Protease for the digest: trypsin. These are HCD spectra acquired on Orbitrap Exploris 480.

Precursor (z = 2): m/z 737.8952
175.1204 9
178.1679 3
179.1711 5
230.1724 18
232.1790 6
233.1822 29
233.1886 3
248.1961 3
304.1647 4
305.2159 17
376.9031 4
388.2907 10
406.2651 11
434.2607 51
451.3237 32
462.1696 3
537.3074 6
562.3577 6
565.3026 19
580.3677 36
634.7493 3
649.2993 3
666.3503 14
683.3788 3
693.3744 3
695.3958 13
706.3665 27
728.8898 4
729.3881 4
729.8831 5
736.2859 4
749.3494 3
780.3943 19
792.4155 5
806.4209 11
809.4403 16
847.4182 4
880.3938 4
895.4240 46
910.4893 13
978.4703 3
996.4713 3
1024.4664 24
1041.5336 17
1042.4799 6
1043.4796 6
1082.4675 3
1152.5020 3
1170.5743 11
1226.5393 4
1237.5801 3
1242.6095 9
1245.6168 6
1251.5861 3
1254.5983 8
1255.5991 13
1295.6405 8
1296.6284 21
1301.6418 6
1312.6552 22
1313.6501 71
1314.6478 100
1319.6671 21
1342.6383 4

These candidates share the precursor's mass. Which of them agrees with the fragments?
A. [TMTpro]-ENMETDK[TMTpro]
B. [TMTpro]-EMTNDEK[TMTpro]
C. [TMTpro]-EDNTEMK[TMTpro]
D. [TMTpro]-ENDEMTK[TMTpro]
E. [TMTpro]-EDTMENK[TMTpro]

Answer: B

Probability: 0.99
Labelled peaks: 305.2159 [whole tag] | 406.2651 [a1+] | 434.2607 [b1+] | 451.3237 [y1+] | 462.1696 [internal MTND] | 537.3074 [a2+] | 562.3577 [y2-H2O+] | 565.3026 [b2+] | 580.3677 [y2+] | 666.3503 [b3+] | 695.3958 [y3+] | 728.8898 [prec-H2O++] | 729.3881 [prec-NH3++] | 729.8831 [prec-NH3++ M+1] | 780.3943 [b4+] | 792.4155 [y4-NH3+] | 809.4403 [y4+] | 895.4240 [b5+] | 910.4893 [y5+] | 996.4713 [a6+] | 1024.4664 [b6+] | 1041.5336 [y6+]